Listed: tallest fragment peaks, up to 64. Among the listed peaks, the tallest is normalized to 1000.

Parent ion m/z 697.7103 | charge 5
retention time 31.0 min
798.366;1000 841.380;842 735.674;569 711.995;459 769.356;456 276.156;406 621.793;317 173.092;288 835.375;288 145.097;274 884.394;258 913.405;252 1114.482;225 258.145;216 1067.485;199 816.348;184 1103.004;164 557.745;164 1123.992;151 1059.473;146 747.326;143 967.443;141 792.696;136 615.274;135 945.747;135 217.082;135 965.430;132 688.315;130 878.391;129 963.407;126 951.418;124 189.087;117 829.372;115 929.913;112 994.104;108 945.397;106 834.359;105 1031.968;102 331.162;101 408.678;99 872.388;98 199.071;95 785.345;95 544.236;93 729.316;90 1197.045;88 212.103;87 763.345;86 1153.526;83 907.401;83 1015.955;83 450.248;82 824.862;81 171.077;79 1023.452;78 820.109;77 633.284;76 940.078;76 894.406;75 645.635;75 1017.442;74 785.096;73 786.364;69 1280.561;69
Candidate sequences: {"ATGTSSGANSEESTAAEFC[Carbamidomethyl]RIDKPLC[Carbamidomethyl]HSEDEK": "99%"}
Calculated mass: 3483.5155 Da
Intensity explained: 77%
Bond coverage: 16 of 31
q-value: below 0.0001
From protein: Stromal interaction molecule 1 (STIM1, Q13586)
Species: Homo sapiens
Neutral mass: 3483.515 Da
Annotation: 798.37 (y20^3+) | 841.38 (y21^3+) | 735.67 (y18^3+) | 712.00 (y17^3+) | 769.36 (y19^3+) | 276.16 (y2) | 621.79 (y10^2+) | 173.09 (b2) | 145.10 (a2) | 884.39 (y22^3+) | 913.41 (y23^3+) | 1114.48 (y9) | 258.15 (y2-H2O) | 1067.49 (y17^2+) | 816.35 (b10-H2O) | 1103.00 (y18^2+) | 557.75 (y9^2+) | 747.33 (b9) | 967.44 (y15^2+) | 615.27 (b8-H2O) | 217.08 (SE internal) | 688.32 (y16^3+) | 963.41 (b11) | 951.42 (y24^3+) | 189.09 (TS internal) | 994.10 (y26^3+) | 945.40 (b11-H2O) | 834.36 (b10) | 1031.97 (y16^2+) | 331.16 (b4) | 199.07 (SE-H2O internal) | 544.24 (b7-H2O) | 729.32 (b9-H2O) | 1197.05 (y20^2+) | 212.10 (b3-H2O) | 1153.53 (y19^2+) | 171.08 (TS-H2O internal) | 1023.45 (y16-NH3^2+) | 633.28 (b8)

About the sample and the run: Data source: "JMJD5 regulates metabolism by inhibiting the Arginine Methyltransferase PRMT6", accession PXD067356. The study's record names Homo sapiens and Mus musculus. The study asks how the dioxygenase JMJD5 acts on its targets and identifies arginine hydroxylation of ISY1, which then inhibits PRMT6. These runs analyse ISY1 in the presence of wild-type or catalytically dead JMJD5, in triplicate, presumably to detect the JMJD5-dependent hydroxylation. Sample conditions: genotype: JMJD5 wild type. The digestion used trypsin. The peptide ions were fragmented by HCD; the mass spectrometer was Orbitrap Fusion Lumos.